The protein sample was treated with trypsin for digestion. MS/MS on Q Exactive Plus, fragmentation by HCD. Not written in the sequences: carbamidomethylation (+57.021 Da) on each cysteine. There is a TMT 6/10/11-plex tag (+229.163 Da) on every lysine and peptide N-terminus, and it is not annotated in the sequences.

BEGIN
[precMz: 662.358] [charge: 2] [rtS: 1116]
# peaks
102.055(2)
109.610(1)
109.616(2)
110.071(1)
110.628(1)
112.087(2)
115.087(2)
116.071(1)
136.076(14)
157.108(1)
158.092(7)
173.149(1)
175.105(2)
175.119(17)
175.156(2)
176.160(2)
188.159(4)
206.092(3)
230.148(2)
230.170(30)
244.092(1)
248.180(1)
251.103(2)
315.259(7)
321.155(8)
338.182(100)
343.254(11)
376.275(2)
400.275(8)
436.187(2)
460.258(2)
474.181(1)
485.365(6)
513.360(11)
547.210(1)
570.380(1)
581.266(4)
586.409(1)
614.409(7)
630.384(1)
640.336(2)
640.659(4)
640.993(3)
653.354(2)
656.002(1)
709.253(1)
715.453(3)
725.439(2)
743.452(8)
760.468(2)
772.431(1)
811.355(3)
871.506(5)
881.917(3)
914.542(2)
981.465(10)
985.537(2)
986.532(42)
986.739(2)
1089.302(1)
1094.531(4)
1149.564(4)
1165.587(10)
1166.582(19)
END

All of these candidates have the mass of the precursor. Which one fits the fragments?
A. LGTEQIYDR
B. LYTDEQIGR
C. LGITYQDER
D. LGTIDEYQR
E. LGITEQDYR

The answer is E, LGITEQDYR. For the b and y ions, the match counts are 5 for A, 3 for B, 7 for C, 5 for D and 12 for E.

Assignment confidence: secure
Assignments: 102.055 E immonium | 112.087 R-NH3 immonium | 136.076 Y immonium | 157.108 y1-H2O | 158.092 y1-NH3 | 175.119 y1 | 230.170 cleaved tag | 244.092 QD internal | 315.259 a1 | 321.155 y2-NH3 | 338.182 y2 | 343.254 b1 | 400.275 b2 | 436.187 y3-NH3 | 474.181 TEQD internal | 485.365 a3 | 513.360 b3 | 581.266 y4 | 586.409 a4 | 614.409 b4 | 653.354 p-H2O++ | 715.453 a5 | 725.439 b5-H2O | 743.452 b5 | 811.355 y6 | 871.506 b6 | 981.465 y8 | 986.532 b7